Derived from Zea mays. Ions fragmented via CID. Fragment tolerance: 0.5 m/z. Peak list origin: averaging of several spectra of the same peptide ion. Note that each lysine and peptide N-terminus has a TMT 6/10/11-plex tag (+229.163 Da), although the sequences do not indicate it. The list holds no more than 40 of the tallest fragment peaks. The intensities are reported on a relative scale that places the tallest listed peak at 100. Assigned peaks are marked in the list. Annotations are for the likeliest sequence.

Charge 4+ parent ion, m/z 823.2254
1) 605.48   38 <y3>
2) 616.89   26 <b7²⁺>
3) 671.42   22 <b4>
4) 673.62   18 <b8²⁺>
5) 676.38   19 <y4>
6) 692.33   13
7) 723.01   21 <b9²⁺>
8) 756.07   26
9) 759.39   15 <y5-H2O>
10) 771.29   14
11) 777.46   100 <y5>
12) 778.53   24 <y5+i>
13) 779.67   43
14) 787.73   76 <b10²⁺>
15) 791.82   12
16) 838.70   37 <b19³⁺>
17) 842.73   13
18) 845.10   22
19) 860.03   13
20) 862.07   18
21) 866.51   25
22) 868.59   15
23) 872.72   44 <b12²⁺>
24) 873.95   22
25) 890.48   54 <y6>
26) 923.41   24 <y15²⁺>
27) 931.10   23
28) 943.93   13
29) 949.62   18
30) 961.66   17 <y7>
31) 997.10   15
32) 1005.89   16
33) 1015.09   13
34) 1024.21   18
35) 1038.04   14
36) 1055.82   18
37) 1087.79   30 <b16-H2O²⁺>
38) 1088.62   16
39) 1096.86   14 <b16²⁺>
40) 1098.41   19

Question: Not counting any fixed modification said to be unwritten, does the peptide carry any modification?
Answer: Yes, record oxidation on M13.

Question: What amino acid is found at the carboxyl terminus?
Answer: K = lysine.

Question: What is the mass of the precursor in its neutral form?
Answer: That works out to 3288.872 Da: (m/z − 1.00728) × 4.

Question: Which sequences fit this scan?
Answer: VINDKFGIVEGLM[Oxidation]TTVHAITATQK (near certain)

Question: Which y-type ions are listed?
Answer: y3, y4, y5, y6, y7 and y15.